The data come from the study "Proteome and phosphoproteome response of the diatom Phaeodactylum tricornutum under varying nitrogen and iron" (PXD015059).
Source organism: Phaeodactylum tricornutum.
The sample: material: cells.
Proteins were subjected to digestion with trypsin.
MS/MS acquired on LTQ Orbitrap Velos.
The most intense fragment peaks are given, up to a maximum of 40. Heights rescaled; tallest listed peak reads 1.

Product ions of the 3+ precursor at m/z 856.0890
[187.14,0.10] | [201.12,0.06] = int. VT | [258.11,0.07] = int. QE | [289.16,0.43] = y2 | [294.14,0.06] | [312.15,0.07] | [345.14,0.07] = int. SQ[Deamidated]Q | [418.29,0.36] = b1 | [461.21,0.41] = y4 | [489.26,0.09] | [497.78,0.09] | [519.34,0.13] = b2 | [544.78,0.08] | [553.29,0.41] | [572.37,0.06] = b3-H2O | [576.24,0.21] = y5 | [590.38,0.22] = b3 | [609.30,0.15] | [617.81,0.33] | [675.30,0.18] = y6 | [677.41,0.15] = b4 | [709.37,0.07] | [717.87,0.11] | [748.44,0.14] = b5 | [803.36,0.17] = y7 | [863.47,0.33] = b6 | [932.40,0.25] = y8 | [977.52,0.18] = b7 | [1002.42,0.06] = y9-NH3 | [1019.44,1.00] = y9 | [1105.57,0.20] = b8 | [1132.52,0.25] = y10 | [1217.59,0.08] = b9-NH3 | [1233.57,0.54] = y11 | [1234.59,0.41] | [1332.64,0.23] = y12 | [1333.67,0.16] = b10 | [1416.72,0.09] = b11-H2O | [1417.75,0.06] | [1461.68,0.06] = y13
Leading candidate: [iTRAQ8plex]-LTASADNQEVTISQ[Deamidated]QVDGDNR, probability 0.95; alternatively [iTRAQ8plex]-LTASADNQEVTISQQ[Deamidated]VDGDNR, probability 0.05
Molecular formula: C97[13C]7H172N31[15N]O43; Monoisotopic mass: 2565.2461 Da; Mass error: -0.4 ppm; Intensity explained: 75%; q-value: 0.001